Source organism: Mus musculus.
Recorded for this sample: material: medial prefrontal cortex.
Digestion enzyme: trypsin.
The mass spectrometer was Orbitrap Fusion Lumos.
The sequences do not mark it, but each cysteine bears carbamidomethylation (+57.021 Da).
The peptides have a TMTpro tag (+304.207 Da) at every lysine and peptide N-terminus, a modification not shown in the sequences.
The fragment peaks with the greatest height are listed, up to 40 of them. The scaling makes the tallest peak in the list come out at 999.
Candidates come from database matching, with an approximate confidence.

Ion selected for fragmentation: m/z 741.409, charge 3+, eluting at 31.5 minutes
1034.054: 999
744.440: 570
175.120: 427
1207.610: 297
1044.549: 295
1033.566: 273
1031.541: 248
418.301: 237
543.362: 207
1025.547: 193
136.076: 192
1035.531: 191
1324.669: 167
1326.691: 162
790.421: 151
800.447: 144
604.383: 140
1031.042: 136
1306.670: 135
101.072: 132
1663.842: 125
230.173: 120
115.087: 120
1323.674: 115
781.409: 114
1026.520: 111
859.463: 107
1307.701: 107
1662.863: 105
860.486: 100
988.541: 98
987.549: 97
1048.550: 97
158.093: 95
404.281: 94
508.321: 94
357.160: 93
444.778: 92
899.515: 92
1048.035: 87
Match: VRPCVVYGGADTVQQIR
Certainty: 99%
Competing matches: none close
Modified residues: only the fixed ones
Formula: C90[13C]7H161N27[15N]2O28S
Cleavages seen: 8 of 16
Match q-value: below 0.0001
Measured neutral mass: 2221.205 Da
Residues the ladder does not order: R2-V5, G8-A10, V13-I16
Assigned peaks:
744.440	y6
175.120	y1
1207.610	y11
1044.549	y10
543.362	b2-NH3
136.076	immonium Y
790.421	b12++
800.447	b4-NH3
1306.670	y12
101.072	immonium Q
781.409	b12-H2O++
859.463	y7
158.093	y1-NH3
404.281	b1
357.160	PCV internal
899.515	b5-NH3